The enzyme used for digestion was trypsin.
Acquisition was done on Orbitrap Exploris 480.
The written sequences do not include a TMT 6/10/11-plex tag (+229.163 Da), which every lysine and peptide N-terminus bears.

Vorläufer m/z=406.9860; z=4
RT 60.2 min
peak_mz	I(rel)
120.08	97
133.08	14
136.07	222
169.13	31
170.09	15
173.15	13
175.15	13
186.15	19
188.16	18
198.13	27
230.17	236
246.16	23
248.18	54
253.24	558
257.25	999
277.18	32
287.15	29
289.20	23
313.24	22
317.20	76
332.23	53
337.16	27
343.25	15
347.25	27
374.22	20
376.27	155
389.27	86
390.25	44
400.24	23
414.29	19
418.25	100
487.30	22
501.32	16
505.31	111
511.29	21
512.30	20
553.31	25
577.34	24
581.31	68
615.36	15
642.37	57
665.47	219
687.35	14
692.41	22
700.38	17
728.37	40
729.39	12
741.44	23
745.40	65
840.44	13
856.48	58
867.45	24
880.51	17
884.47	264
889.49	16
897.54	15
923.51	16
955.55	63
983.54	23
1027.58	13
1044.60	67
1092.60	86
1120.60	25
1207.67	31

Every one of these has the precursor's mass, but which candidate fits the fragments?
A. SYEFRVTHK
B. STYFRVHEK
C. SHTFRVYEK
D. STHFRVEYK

Select B (STYFRVHEK).

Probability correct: 99%
Fragment matches: 120.08 -> immonium F; 136.07 -> immonium Y; 230.17 -> whole tag; 289.20 -> a1; 317.20 -> b1; 376.27 -> y1; 390.25 -> a2; 400.24 -> b2-H2O; 418.25 -> b2; 487.30 -> y2-H2O; 505.31 -> y2; 553.31 -> a3; 581.31 -> b3; 642.37 -> y3; 700.38 -> a4; 728.37 -> b4; 741.44 -> y4; 856.48 -> a5; 867.45 -> b5-NH3; 880.51 -> y5-NH3; 884.47 -> b5; 897.54 -> y5; 955.55 -> a6; 983.54 -> b6; 1027.58 -> y6-NH3; 1044.60 -> y6; 1092.60 -> a7; 1120.60 -> b7; 1207.67 -> y7